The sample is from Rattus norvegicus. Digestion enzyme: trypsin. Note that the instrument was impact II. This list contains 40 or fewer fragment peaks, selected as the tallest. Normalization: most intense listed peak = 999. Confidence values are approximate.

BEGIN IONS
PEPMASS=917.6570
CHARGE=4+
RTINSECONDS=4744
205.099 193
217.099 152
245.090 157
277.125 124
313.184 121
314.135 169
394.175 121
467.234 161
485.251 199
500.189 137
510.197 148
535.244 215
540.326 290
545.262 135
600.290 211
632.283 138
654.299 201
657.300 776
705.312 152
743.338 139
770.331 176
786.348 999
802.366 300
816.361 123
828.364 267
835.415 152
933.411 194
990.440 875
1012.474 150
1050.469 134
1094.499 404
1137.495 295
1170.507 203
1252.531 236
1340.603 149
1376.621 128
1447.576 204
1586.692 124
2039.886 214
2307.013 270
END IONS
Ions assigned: -
Candidate peptides: no reliable match
Measured neutral mass: 3666.599 Da